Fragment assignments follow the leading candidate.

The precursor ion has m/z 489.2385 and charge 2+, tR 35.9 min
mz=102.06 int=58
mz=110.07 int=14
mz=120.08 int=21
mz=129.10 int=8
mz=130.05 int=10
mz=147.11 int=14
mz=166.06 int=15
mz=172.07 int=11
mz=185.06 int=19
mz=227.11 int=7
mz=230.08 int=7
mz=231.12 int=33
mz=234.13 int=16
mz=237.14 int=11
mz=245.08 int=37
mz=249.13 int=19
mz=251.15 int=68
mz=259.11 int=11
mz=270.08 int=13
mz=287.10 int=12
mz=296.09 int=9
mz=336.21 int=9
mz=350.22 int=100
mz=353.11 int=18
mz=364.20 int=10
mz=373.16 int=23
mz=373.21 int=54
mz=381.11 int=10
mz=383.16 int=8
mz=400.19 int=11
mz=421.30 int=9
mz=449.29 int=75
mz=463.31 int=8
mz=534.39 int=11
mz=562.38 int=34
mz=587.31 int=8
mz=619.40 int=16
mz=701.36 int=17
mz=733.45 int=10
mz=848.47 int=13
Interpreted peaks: 147.11 y1, 373.21 y3, 587.31 y5, 701.36 y6, 259.11 b2-H2O, 373.16 b3-H2O, 102.06 a1, 249.13 a2, 120.08 imm F
Candidates: {"EFNVDPEK": "98%"}
Modifications: none
Molecular formula: C43H64N10O16
Calculated mass: 976.4502 Da
Intensity explained: 26%
Bonds covered: 4 of 7
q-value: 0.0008
Order not fixed by the main ion series: E1-F2, V4-D5, P6-E7

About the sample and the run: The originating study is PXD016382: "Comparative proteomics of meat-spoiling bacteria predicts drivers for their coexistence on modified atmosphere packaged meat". Five meat-spoiling bacteria (Brochothrix thermosphacta and four lactic acid bacteria of the genera Carnobacterium and Leuconostoc) were grown in a meat simulation medium under constant aeration with air, 100% N2, 30% CO2/70% O2 or 30% CO2/70% N2. The study asks how oxygen and carbon dioxide reshape each species' proteome, using label-free quantitative proteomics of exponential-phase cells from triplicate cultures. Experimental condition: material: bacterial cells; medium: meat simulation medium; time: exponential growth phase. Digestion was done with trypsin. Instrument: Q Exactive HF-X, HCD.